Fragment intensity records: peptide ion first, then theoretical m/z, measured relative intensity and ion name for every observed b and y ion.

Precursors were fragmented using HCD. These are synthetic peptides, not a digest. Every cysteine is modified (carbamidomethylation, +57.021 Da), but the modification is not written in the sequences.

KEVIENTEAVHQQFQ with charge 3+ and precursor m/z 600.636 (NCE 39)
147.076; 100 [y1]
258.145; 15 [b2]
294.145; 11 [y2]
357.213; 26 [b3]
470.297; 24 [b4]
599.340; 21 [b5]
625.822; 13 [b11(2+)]
689.852; 14 [b12(2+)]
713.383; 14 [b6]
753.881; 7 [b13(2+)]
814.430; 7 [b7]
857.426; 3 [y7]
943.473; 6 [b8]
1014.510; 9 [b9]
1113.579; 10 [b10]
1250.638; 5 [b11]

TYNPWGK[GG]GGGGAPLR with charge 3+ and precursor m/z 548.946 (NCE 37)
175.119; 15 [y1]
193.132; 4 [y3(2+)]
265.118; 23 [b2]
288.203; 2 [y2]
379.161; 3 [b3]
385.256; 24 [y3]
456.293; 4 [y4]
463.762; 7 [y9(2+)]
492.273; 3 [y10(2+)]
513.314; 8 [y5]
570.336; 14 [y6]
585.312; 8 [y11(2+)]
627.357; 27 [y7]
633.839; 19 [y12(2+)]
684.379; 100 [y8]
926.517; 18 [y9]
983.538; 67 [y10]
1169.617; 15 [y11]

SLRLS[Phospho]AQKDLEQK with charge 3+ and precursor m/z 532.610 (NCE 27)
147.113; 31 [y1]
201.123; 6 [b2]
275.171; 49 [y2]
380.714; 26 [y6(2+)]
404.214; 7 [y3]
444.743; 8 [y7(2+)]
480.261; 16 [y8(2+)]
517.298; 34 [y4]
540.266; 14 [b9(2+)]
596.808; 9 [b10(2+)]
632.325; 100 [y5]
637.307; 11 [b5]
661.329; 19 [b11(2+)]
708.344; 24 [b6]
725.359; 14 [b12(2+)]
760.420; 64 [y6]
836.403; 28 [b7]
888.479; 7 [y7]